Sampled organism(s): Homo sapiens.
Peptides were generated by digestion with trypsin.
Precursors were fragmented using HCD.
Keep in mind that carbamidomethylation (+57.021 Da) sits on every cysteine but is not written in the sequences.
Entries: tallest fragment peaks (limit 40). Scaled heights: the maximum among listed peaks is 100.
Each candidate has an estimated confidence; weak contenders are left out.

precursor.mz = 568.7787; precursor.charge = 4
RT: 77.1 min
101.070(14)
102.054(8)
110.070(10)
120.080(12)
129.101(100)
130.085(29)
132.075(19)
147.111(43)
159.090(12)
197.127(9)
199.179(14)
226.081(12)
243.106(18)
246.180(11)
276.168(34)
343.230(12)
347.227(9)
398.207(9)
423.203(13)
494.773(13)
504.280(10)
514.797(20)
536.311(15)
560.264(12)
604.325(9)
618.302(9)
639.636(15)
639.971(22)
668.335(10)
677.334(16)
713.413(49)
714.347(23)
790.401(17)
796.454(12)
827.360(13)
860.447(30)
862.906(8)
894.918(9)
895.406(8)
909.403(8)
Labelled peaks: 101.070 is imm(Q), 102.054 is imm(E), 110.070 is imm(H), 129.101 is y1-18, 130.085 is y1-17, 147.111 is y1, 159.090 is imm(W), 226.081 is b2-17, 243.106 is b2, 246.180 is y2, 347.227 is y3, 604.325 is y5, 639.636 is y15(3+), 639.971 is y15(3+)+i, 668.335 is b11(2+), 677.334 is y16(3+), 790.401 is y6, 862.906 is y14-64(2+), 894.918 is y14(2+)
Leading candidate: NQLKEDQDKVHM(+15.99)WEQTVK, 0.99
Modified residues: oxidation on M12
Monoisotopic mass: 2271.0954 Da
Precursor error: -4.3 ppm
Source protein: Structural maintenance of chromosomes protein 1A (SMC1A, Q14683)